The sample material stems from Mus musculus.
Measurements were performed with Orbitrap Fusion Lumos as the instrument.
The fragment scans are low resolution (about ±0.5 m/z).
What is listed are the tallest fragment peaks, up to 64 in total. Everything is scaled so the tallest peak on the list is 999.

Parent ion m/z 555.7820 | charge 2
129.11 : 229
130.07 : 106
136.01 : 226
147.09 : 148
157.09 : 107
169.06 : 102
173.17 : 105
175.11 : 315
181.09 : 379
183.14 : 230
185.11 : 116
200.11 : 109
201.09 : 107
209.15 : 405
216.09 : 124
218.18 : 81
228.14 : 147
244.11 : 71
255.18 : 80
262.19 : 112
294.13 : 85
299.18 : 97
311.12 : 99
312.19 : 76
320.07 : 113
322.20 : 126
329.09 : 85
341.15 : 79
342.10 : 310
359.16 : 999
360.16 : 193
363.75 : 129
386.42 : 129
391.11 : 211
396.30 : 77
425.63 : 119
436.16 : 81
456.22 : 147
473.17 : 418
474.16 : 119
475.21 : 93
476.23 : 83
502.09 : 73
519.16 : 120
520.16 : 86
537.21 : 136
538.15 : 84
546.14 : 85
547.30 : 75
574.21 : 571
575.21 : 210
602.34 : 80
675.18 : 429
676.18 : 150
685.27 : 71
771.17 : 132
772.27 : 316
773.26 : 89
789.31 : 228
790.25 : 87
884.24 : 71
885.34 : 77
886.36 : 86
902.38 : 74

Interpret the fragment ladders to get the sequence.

The precursor m/z of 555.7820 at charge 2+ translates to a neutral mass of 1109.549 Da.

The y-ion series, read from the C-terminus, with a start of 19.018 (water plus a proton):
y1 175.11: +156.09 = R
y2 262.19: +87.08 = S
y3 359.16: +96.97 = P
y4 473.17: +114.01 = N
y5 574.21: +101.04 = T
y6 675.18: +100.97 = T
y7 789.31: +114.13 = N
y8 902.38: +113.07 = L/I
Last y -> MH+ (whole peptide): 208.18 = a gap that fits A + H (order open)

For the b series, read from the N-terminus and start from a proton (1.007):
b2 209.15: +208.14 = a gap that fits A + H (order open)
b3 322.20: +113.05 = L/I
b4 436.16: +113.96 = N
b5 537.21: +101.05 = T

Together the steps give <gap 208.14>LNTTNPSR, with each open stretch written as its mass. Leu and Ile weigh the same, so both are written L.

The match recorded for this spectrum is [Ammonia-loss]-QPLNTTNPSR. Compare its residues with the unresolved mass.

208.14: [Ammonia-loss]-QP, 208.085 by calculation
Peptide mass: 1109.547 Da (calculated).

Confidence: 0.99
Peak annotations: y1-H2O = 157.09, y1 = 175.11, a2 = 181.09, b2 = 209.15, y2-H2O = 244.11, y2 = 262.19, a3 = 294.13, b3 = 322.20, y3-H2O = 341.15, y3-NH3 = 342.10, y3 = 359.16, y3 iso1 = 360.16, b4 = 436.16, y4 = 473.17, y4 iso1 = 474.16, b5-H2O = 519.16, b5 = 537.21, y5 = 574.21, y5 iso1 = 575.21, y6 = 675.18, y6 iso1 = 676.18, y7-NH3 = 772.27, y7-NH3 iso1 = 773.26, y7 = 789.31, y7 iso1 = 790.25, y8-NH3 = 885.34, y8 = 902.38